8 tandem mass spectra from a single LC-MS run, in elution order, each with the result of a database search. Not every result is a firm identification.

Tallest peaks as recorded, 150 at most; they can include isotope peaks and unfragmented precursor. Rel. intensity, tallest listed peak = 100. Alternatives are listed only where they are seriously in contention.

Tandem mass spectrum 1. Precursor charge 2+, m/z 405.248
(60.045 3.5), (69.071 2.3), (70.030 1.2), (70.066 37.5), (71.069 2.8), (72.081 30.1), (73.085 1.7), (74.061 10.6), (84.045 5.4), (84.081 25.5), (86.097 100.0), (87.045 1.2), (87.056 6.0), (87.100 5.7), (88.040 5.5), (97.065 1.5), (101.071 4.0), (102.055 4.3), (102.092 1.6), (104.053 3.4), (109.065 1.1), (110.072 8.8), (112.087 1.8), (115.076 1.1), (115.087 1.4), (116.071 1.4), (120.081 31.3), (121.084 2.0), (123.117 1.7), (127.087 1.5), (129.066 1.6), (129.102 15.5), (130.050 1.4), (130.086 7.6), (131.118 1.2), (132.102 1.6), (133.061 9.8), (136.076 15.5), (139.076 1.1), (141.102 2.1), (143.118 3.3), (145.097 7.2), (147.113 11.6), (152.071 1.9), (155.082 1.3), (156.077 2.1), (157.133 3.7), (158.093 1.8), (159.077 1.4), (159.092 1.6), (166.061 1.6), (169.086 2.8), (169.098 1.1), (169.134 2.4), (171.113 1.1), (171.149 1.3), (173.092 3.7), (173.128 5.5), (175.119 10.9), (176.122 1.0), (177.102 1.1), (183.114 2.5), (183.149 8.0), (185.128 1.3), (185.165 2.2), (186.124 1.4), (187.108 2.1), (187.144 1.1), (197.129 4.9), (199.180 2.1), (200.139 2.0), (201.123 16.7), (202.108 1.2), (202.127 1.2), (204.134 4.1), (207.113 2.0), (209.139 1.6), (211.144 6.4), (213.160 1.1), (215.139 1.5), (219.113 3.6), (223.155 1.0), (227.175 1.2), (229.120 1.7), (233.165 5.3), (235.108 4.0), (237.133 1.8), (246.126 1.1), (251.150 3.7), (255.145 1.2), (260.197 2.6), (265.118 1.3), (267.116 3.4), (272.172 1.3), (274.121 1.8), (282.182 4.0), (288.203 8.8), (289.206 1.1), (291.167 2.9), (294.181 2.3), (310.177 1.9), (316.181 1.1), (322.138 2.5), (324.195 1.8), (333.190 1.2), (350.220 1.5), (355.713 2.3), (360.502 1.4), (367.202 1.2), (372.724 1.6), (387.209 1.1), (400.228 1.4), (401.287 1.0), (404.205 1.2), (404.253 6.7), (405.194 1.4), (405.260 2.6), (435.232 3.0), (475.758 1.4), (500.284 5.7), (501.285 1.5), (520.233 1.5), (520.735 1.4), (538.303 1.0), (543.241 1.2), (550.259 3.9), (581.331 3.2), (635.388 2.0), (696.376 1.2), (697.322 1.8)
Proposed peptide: VPLPDIR (low, 55%) or none of these (low, 45%)
Observed mass: 808.481 Da
Assigned peaks:
mz,ion
70.066,imm. P
71.069,imm. P 13C
72.081,imm. V
73.085,imm. V 13C
86.097,imm. L/I
87.100,imm. L/I 13C
88.040,imm. D
112.087,imm. R-NH3
158.093,y1-NH3
169.134,a2
175.119,y1
176.122,y1 13C
197.129,b2
288.203,y2
289.206,y2 13C
355.713,y6(2+)
500.284,y4
501.285,y4 13C

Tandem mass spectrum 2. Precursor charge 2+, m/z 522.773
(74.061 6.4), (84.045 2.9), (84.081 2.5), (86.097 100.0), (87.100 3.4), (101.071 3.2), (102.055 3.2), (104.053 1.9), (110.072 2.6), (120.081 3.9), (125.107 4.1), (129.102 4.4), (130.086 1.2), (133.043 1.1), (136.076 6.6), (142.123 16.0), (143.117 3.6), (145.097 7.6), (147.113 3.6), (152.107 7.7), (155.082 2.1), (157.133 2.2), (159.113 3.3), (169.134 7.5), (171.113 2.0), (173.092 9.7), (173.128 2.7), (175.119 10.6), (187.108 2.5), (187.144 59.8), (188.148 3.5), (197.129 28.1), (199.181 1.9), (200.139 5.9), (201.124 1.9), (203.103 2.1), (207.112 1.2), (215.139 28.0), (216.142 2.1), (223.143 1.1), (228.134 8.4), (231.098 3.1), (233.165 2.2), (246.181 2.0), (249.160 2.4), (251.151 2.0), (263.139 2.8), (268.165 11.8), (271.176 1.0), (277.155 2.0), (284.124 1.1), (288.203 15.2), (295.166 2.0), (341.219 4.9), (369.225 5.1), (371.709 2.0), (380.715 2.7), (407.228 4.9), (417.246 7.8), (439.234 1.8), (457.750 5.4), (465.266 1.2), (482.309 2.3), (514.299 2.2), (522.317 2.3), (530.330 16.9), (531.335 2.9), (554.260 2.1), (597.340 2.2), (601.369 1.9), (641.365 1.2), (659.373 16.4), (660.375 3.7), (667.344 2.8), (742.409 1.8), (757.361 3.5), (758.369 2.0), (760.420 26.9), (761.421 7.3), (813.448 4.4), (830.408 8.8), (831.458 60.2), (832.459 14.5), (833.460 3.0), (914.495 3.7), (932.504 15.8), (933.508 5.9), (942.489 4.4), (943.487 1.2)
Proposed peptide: TIYLDTYR (moderate, 70%) or none of these (very low, 30%)
Observed mass: 1043.531 Da
Assigned peaks:
mz,ion
74.061,a1
86.097,imm. L/I
87.100,imm. L/I 13C
136.076,imm. Y
175.119,y1
187.144,a2
188.148,a2 13C
197.129,b2-H2O
215.139,b2
216.142,b2 13C
249.160,int. IY-CO
277.155,int. IY
439.234,y3
554.260,y4
667.344,y5
830.408,y6
Probable second peptide in the scan: LTATEIELR, charge 2, m/z 523.30; its peaks: y2 288.203, y3 417.246, y4 530.330, y5 659.373, y6 760.420, y7 831.458, y8 932.504

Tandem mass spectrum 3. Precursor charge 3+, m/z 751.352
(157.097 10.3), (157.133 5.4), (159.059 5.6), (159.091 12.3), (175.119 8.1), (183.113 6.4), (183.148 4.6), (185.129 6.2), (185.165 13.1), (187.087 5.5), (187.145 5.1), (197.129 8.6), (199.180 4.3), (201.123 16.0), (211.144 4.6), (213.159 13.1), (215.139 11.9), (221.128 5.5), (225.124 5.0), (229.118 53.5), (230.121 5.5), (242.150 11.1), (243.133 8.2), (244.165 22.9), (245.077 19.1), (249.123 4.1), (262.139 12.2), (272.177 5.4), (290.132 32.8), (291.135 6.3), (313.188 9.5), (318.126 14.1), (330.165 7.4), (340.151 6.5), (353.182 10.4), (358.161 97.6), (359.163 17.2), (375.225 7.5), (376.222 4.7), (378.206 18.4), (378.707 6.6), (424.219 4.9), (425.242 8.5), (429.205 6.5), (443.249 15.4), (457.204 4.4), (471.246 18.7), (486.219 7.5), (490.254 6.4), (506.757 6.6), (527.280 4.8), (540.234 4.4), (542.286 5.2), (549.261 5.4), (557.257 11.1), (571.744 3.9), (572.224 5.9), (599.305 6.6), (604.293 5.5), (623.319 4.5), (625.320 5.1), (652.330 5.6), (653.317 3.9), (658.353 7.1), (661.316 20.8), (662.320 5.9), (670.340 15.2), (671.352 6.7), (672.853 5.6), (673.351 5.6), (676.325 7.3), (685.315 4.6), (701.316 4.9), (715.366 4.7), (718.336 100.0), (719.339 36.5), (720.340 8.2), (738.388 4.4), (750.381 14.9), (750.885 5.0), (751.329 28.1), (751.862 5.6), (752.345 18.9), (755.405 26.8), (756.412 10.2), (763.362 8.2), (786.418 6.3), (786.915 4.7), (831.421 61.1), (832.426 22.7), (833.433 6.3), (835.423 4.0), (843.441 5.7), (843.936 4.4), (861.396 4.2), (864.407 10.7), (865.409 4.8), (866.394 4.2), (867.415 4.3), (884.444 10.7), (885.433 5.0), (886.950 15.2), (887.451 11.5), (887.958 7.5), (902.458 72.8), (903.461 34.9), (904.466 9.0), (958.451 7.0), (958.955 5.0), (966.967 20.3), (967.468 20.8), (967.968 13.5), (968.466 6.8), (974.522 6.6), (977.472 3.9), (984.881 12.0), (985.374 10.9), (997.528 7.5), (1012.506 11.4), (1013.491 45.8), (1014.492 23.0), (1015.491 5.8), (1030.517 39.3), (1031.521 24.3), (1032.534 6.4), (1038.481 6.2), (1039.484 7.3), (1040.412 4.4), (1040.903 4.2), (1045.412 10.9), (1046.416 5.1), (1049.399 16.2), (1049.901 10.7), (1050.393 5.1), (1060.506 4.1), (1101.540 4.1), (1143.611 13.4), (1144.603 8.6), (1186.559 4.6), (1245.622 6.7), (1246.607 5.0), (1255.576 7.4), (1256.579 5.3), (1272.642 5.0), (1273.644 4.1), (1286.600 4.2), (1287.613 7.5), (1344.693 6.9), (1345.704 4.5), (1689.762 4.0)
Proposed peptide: no reliable match
Observed mass: 2251.034 Da
Part of the spectrum fits: LDEIQALGGNDLDK, charge 2, m/z 750.88; its peaks: b2 229.118, y2 262.139, b3 358.161, y3 375.225, b4 471.246, y4 490.254, b5 599.305, y5 604.293, y6 661.316, b6 670.340, y7 718.336, y8 831.421, y9 902.458, y10 1030.517, y12 1272.642

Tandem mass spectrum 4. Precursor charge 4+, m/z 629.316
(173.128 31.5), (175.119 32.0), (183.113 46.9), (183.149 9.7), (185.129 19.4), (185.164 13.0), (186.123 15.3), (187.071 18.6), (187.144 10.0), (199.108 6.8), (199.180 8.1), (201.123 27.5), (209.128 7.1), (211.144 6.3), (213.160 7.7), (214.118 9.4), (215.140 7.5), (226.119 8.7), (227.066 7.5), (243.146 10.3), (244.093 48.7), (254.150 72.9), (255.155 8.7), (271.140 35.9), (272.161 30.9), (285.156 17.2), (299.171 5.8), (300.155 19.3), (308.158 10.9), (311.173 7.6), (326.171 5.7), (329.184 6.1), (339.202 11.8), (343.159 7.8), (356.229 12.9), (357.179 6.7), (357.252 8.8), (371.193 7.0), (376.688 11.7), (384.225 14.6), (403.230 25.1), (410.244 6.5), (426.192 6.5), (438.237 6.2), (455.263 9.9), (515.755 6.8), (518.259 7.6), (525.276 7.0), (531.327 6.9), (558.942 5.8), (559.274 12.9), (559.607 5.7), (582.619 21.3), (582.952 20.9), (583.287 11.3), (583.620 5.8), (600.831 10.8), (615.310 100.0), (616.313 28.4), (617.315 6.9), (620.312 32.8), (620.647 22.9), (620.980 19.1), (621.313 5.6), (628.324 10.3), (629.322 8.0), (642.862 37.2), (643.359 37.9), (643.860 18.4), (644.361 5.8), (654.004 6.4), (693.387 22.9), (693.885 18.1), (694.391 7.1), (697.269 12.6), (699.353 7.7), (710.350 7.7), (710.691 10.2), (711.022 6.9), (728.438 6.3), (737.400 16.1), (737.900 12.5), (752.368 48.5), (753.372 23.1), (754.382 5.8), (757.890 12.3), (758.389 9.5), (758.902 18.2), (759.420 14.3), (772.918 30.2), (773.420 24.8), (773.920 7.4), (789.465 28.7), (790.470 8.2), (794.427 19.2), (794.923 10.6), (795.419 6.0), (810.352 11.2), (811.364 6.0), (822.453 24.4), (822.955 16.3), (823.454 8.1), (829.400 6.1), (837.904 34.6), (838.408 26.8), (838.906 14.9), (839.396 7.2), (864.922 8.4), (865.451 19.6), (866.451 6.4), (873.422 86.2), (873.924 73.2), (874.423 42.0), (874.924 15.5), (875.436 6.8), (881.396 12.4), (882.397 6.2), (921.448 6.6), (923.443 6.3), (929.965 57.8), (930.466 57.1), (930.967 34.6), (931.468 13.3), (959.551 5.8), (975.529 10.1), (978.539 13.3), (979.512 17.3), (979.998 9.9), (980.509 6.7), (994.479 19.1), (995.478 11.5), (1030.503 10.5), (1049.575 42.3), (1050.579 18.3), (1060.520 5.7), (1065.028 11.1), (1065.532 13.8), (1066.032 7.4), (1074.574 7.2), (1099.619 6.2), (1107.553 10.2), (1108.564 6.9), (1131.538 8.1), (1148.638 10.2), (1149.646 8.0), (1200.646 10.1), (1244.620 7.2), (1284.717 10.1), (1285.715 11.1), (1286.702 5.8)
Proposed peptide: no confident match
Observed mass: 2513.235 Da
Part of the spectrum fits: DALAMTPIDTVLDKQQK, charge 3, m/z 629.67; its peaks: b2 187.071, b3 300.155, b4 371.193, y3 403.230, y4 531.327, y8 959.551, y9 1074.574, y11 1284.717

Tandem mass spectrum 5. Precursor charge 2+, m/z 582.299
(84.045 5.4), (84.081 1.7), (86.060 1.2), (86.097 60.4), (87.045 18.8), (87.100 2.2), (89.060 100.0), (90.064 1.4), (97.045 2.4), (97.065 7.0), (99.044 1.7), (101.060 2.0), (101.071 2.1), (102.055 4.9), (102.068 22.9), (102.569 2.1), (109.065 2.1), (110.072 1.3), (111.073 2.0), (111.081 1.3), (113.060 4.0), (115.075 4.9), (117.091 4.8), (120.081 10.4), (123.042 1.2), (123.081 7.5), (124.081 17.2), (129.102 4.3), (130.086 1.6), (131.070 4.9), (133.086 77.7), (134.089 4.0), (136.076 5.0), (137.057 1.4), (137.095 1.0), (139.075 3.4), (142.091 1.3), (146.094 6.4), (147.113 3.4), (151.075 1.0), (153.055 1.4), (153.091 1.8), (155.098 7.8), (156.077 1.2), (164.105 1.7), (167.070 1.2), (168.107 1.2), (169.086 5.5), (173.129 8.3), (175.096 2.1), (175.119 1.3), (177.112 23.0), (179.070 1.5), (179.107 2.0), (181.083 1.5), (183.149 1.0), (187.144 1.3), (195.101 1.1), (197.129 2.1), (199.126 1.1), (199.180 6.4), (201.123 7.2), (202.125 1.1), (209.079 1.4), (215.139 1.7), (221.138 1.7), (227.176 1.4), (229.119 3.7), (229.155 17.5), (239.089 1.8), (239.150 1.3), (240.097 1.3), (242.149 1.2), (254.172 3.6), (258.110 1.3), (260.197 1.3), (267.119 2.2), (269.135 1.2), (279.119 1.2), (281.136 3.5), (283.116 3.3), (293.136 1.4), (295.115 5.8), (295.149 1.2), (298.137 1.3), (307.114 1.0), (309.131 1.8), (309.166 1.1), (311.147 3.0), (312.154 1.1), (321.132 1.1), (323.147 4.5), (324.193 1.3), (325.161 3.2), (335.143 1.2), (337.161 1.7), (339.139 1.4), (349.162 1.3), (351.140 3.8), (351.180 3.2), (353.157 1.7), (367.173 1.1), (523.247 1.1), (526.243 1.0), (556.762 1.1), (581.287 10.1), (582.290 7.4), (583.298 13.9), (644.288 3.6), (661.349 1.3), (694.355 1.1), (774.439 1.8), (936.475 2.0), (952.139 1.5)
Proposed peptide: no reliable match
Observed mass: 1162.583 Da

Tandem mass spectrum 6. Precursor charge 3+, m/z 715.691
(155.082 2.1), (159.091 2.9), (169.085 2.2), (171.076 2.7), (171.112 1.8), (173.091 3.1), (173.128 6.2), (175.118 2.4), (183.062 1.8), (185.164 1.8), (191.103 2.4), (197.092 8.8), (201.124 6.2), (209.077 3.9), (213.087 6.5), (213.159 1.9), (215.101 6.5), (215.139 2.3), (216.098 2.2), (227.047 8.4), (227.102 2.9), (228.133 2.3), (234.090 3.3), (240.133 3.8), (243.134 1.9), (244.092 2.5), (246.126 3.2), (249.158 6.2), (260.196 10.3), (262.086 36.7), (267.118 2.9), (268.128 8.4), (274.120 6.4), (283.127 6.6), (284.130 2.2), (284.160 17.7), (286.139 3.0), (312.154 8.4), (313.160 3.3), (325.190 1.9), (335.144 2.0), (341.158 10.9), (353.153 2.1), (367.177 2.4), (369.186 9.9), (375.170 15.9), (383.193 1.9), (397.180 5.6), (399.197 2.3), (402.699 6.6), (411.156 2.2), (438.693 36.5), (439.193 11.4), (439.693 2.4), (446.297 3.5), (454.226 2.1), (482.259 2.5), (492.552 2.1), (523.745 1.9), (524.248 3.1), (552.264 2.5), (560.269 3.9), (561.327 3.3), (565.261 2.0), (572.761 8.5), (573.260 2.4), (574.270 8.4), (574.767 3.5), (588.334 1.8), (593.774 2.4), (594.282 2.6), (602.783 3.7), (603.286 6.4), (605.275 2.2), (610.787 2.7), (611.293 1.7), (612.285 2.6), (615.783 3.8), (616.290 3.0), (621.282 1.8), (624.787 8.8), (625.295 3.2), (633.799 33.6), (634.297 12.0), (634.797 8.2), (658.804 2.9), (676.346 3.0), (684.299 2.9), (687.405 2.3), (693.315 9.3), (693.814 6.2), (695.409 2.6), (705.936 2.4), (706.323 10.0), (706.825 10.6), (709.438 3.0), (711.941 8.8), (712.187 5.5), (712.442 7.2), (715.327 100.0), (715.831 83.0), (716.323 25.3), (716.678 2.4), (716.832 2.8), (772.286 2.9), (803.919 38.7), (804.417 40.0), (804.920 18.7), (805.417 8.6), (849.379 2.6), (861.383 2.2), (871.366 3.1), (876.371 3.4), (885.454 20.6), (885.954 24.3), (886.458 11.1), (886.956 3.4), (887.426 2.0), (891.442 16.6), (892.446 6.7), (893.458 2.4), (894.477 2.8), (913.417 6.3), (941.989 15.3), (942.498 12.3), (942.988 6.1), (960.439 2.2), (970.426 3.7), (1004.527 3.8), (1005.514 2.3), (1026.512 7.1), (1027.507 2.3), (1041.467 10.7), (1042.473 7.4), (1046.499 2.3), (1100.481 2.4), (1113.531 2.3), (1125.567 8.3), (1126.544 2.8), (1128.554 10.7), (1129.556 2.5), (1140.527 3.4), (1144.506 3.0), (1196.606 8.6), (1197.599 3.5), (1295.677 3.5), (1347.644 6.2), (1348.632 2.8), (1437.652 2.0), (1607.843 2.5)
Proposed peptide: none found
Observed mass: 2144.051 Da

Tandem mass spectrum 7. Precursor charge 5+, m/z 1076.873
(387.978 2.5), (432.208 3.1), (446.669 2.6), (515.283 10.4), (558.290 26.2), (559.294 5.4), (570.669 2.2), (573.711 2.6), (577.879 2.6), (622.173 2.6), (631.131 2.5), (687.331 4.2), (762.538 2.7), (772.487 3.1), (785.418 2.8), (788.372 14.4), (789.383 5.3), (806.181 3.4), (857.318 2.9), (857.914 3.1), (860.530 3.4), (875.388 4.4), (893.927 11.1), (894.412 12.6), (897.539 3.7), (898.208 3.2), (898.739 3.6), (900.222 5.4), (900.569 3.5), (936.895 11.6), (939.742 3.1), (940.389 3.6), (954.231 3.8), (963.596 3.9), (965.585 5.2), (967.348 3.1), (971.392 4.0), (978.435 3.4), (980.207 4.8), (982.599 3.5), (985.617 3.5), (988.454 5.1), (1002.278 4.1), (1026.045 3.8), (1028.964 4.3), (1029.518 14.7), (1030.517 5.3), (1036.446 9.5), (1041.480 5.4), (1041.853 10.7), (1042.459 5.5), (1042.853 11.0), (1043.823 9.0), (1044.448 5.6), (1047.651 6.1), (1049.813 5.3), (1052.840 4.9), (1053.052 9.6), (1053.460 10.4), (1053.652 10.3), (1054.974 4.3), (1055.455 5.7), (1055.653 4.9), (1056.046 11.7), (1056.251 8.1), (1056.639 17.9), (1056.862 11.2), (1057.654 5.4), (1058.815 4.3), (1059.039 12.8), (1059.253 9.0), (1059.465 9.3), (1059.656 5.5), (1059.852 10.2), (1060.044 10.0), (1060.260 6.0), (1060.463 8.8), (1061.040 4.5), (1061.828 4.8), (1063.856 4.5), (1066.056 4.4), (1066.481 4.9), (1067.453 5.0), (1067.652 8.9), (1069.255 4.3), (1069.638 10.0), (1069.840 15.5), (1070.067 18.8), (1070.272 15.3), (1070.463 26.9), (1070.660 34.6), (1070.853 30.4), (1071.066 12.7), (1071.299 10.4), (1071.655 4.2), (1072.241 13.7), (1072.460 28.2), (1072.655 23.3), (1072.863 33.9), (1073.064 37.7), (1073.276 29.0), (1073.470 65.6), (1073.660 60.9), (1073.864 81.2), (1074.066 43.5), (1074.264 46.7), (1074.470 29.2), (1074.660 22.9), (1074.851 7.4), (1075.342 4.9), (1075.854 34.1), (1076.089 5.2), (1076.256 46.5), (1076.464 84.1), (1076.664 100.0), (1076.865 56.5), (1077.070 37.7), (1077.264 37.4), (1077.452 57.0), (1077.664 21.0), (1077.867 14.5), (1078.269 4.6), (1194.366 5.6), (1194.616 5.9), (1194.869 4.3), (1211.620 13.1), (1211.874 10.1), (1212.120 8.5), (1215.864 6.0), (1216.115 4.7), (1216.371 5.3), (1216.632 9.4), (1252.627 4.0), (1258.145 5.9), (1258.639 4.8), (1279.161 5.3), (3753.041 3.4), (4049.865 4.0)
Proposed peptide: not identified
Observed mass: 5379.329 Da

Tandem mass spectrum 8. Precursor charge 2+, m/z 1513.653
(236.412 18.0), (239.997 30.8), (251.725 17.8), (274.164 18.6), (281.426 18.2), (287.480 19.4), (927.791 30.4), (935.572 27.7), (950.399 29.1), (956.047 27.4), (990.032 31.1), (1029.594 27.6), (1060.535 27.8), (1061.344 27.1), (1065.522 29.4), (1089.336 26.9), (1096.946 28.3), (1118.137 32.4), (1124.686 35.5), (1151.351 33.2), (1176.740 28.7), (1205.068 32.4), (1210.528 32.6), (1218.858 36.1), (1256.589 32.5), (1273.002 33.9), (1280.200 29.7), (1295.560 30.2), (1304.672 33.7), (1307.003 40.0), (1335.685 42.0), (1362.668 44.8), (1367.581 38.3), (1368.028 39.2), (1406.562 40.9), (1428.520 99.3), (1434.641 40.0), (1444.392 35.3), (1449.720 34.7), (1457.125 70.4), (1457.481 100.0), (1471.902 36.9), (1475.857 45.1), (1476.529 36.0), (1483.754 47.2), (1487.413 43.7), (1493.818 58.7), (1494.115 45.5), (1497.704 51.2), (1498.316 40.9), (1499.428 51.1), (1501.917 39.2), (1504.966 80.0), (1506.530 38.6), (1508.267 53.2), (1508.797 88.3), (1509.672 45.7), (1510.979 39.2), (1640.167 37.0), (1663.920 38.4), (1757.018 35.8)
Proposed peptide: no confident match
Observed mass: 3025.291 Da

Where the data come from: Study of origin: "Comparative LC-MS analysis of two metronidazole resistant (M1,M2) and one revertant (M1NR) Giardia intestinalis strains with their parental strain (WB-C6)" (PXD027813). The sample was sourced from Giardia lamblia ATCC 50803. Conditions of this sample: material: trophozoite cells; medium: TYI-S-33; strain: WB-C6; genotype: parental, metronidazole sensitive. Digestion: trypsin. The instrument in this experiment was Q Exactive Plus; ions were fragmented by HCD.